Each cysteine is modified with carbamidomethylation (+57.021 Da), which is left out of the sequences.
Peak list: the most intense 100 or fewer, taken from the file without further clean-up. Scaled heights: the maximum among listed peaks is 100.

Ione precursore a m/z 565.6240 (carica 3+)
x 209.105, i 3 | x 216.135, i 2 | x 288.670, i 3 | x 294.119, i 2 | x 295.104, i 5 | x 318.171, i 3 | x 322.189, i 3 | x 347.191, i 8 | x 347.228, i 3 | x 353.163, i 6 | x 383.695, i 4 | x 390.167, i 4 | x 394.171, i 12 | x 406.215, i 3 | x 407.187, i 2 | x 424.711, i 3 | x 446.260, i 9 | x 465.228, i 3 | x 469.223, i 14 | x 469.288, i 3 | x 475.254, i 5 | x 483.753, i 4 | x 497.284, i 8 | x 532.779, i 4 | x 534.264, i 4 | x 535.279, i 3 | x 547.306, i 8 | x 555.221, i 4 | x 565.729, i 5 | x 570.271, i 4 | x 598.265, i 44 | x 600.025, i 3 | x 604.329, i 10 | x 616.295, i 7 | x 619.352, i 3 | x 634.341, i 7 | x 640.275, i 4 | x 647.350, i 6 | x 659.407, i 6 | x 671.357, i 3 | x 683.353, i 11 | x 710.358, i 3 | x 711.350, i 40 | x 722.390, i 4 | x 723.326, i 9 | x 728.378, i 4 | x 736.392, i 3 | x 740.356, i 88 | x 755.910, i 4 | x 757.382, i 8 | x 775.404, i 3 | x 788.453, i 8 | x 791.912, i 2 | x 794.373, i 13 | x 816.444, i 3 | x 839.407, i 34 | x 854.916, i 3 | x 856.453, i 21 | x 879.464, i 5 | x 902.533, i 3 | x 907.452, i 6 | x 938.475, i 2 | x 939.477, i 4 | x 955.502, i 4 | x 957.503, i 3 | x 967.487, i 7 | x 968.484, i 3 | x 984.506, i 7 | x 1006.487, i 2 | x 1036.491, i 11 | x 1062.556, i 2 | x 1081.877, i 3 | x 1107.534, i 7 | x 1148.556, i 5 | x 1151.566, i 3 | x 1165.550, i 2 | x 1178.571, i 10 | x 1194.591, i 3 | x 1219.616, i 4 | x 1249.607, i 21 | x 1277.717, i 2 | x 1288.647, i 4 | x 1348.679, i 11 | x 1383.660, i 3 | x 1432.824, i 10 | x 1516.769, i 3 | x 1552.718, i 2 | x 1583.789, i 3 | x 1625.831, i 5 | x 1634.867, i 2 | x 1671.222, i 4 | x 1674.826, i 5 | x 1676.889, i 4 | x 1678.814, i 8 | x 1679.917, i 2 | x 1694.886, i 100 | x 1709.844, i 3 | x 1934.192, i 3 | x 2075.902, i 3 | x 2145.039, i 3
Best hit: no reliable match

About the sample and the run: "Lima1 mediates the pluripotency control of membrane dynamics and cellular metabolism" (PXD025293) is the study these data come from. Sampled organism(s): Mus musculus. Sample details: treatment: proximity-dependent biotinylation of Lima1 interactors; extract: anti-biotin antibody enrichment of biotinylated peptides. The proteins underwent trypsin digestion. Source instrument: timsTOF Pro. The software merged each recognised isotope cluster into one peak at charge 1.